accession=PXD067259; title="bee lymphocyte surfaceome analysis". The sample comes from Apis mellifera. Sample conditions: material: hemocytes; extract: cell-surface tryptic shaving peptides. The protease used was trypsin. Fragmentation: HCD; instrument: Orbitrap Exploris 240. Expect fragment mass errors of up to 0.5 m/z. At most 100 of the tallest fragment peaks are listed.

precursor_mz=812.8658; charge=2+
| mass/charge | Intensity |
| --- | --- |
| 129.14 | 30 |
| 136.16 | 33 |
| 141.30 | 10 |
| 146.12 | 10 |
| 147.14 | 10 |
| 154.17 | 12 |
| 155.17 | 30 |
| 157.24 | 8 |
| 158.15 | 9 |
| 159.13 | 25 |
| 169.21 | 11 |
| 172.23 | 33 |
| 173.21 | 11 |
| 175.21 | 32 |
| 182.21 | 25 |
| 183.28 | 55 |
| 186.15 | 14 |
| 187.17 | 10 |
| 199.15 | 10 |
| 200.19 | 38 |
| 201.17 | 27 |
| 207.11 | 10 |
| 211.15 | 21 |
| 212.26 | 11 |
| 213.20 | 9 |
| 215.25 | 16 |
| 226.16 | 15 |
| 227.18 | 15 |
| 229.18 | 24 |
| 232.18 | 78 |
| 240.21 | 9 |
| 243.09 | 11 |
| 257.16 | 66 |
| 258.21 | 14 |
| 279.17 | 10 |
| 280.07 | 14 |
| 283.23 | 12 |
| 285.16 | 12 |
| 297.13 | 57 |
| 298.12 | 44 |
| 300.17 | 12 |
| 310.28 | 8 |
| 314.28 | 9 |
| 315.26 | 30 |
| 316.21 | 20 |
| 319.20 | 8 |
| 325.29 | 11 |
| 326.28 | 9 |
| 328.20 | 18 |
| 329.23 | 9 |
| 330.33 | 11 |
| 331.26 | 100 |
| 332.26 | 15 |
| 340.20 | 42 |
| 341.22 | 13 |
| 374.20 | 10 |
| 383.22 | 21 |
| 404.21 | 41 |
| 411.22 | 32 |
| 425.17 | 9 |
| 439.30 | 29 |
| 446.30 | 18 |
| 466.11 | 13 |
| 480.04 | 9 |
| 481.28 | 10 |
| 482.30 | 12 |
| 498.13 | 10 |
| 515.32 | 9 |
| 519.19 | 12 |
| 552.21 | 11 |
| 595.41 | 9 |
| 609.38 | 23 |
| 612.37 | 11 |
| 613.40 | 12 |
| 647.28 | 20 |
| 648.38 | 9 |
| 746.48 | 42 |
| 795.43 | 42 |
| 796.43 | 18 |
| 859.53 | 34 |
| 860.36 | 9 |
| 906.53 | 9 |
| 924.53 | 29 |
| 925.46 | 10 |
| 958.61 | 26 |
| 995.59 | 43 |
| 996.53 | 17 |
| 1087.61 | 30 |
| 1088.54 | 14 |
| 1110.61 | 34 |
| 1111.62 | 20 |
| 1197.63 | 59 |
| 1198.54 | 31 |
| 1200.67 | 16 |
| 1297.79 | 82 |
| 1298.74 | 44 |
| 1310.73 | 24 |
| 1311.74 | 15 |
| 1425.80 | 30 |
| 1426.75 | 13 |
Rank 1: QADLSDAEWYDVGR 0.99
Chemical formula: C70H101N19O26
Theoretical neutral mass: 1623.7165 Da
Backbone bonds with an ion: 12 of 13
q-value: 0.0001
Protein's organism: Apis mellifera
Measured neutral mass: 1623.717 Da
Assigned peaks: 175.21 [y(1) +R], 232.18 [y(2) +G], 331.26 [y(3) +V], 446.30 [y(4) +D], 609.38 [y(5) +Y], 795.43 [y(6) +W], 924.53 [y(7) +E], 995.59 [y(8) +A], 1110.61 [y(9) +D], 1197.63 [y(10) +S], 1310.73 [y(11) +L], 1425.80 [y(12) +D], 200.19 [b(2) +QA], 315.26 [b(3) +D], 515.32 [b(5) +LS], 157.24 [y(1)-H2O], 158.15 [y(1)-NH3], 215.25 [y(2)-NH3], 314.28 [y(3)-NH3], 906.53 [y(7)-H2O], 182.21 [b(2)-H2O], 297.13 [b(3)-H2O], 411.22 [b(4)-NH3], 612.37 [b(6)-H2O], 613.40 [b(6)-NH3], 172.23 [a(2)], 136.16 [immonium Y], 159.13 [immonium W], 796.43 [y(6) isotope], 925.46 [y(7) isotope], 996.53 [y(8) isotope], 1111.62 [y(9) isotope], 1198.54 [y(10) isotope], 1311.74 [y(11) isotope], 1426.75 [y(12) isotope]